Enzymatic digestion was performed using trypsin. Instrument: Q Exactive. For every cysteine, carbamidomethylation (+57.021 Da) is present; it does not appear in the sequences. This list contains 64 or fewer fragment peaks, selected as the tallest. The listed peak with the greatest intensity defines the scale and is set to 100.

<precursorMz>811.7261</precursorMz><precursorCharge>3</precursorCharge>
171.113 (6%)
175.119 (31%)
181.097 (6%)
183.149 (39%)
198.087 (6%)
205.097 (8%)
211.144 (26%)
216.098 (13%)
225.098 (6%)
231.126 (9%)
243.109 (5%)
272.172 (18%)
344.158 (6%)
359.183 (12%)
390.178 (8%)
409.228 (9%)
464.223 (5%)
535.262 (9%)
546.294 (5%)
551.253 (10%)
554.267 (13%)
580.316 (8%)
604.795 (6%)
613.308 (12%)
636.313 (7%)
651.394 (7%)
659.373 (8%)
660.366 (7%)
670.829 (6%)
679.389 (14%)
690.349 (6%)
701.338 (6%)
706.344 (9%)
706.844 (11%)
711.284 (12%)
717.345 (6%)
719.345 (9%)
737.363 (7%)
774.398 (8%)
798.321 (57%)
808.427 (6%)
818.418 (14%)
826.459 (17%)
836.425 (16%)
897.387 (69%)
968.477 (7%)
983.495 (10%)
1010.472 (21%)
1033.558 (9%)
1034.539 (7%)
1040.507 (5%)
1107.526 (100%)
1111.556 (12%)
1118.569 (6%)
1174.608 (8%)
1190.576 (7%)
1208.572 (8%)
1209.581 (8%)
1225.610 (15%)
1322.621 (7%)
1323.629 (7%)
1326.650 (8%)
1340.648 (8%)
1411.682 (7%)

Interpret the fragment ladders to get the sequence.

The neutral mass is 2432.156 Da for the 3+ precursor at m/z 811.7261.

Series: y; read from: C-terminus; start: water plus a proton (19.018):
y1 175.119: +156.101 = R
y(n) 551.253: +376.134 = an unresolved gap
y(n) 711.284: +160.031 = C(+57.02)
y(n) 798.321: +87.037 = S
y(n) 897.387: +99.066 = V
y(n) 1010.472: +113.085 = L/I
y(n) 1107.526: +97.054 = P
y(n) 1208.572: +101.046 = T
y(n) 1322.621: +114.049 = N
The last y ion falls 1110.54 short of MH+, which corresponds to an unresolved gap

b ladder (N-terminus first), start = proton (1.007):
b(n) 464.223: +463.216 = an unresolved gap
b(n) 535.262: +71.039 = A
b(n) 636.313: +101.051 = T
b(n) 737.363: +101.050 = T
b(n) 836.425: +99.062 = V
b(n) 983.495: +147.070 = F
b(n) 1040.507: +57.012 = G
b(n) 1111.556: +71.049 = A
b(n) 1225.610: +114.054 = N
b(n) 1326.650: +101.040 = T

The steps fix (463.216 Da)ATTVFGANTPLVSC(376.134 Da)R, where a mass stands for residues that they leave open. L = Leu or Ile.

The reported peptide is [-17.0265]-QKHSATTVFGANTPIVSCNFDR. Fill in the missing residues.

463.216 Da is [-17.0265]-QKHS, whose residues add up to 463.218.
376.134 Da is NFD, whose residues add up to 376.138.
Total: 2432.154 Da calculated, 2432.156 Da from the precursor.

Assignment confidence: 99%
Interpreted peaks: {"y1": 175.119, "y4": 551.253, "y5": 711.284, "y6": 798.321, "y7": 897.387, "y8": 1010.472, "y9": 1107.526, "y9++": 554.267, "y10": 1208.572, "y10++": 604.795, "y11": 1322.621, "b4": 464.223, "b5": 535.262, "b6": 636.313, "b7": 737.363, "b8": 836.425, "b9": 983.495, "b10": 1040.507, "b11": 1111.556, "b12": 1225.610, "b12++": 613.308, "b13": 1326.650, "b16++": 818.418, "y10-H2O": 1190.576, "b3-H2O": 359.183, "b7-H2O": 719.345, "a8": 808.427, "int(PI-CO)": 183.149, "int(NT-H2O)": 198.087, "int(FG)": 205.097, "int(PI)": 211.144, "int(NT)": 216.098, "int(HS)": 225.098, "int(GAN)": 243.109, "int(GANT)": 344.158, "int(FGAN)": 390.178, "y10 isotope": 1209.581, "y11 isotope": 1323.629}